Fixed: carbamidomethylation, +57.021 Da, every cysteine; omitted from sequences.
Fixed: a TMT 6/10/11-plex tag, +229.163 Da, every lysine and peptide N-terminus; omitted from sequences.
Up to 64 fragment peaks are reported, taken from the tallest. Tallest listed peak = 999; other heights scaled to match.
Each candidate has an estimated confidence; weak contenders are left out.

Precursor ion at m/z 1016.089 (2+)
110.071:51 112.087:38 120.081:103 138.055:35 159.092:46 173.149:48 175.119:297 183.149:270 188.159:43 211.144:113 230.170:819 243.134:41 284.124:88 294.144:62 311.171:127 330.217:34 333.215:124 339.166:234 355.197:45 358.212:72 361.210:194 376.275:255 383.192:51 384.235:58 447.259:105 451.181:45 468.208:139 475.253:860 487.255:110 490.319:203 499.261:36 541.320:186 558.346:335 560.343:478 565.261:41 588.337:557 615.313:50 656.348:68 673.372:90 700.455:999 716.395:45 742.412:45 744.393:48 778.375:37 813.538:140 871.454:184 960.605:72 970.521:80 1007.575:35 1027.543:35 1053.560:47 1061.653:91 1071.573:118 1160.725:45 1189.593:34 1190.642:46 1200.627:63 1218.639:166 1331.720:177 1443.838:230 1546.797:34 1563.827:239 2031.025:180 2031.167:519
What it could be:
* MNLPGEVTFLPLNK [very strong]
Elemental formula: C88[13C]8H157N19[15N]2O24S
Intensity explained: 72%
Cleavages seen: 11 of 13
From protein: Structural maintenance of chromosomes protein 3 (SMC3, Q9UQE7)
Protein positions: 579-592
Protein's organism: Homo sapiens
Residues the ladder does not order: P4-G5, P11-L12
Peaks accounted for:
700.455: y4
475.253: b2
230.170: cleaved tag
588.337: b3
2031.167: p
560.343: a3
183.149: int LP-CO
376.275: y1
1443.838: y11
490.319: y2
361.210: b1
871.454: b6
1331.720: b10
1218.639: b9
813.538: y5
333.215: a1
1071.573: b8
211.144: int LP
447.259: a2
120.081: imm(F)
1061.653: y7
284.124: int PGE
970.521: b7
960.605: y6
358.212: int FLP
1200.627: b9-H2O
383.192: int PGEV
1053.560: b8-H2O
1190.642: a9
1160.725: y8
742.412: b5
1007.575: p-NH3 2+

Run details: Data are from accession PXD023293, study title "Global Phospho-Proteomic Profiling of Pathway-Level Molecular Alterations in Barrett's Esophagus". Taxon: Homo sapiens. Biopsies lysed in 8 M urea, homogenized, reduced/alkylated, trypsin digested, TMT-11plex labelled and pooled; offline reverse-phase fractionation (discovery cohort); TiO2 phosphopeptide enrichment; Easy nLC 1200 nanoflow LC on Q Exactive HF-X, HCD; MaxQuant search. Sample details: material: esophageal biopsy; multiplexed: Barrett's esophagus, paired adjacent normal and non-Barrett's control biopsies. The protease here was trypsin. The instrument in this experiment was Q Exactive HF-X. Charge deconvolution was applied to those fragments whose charge was readable.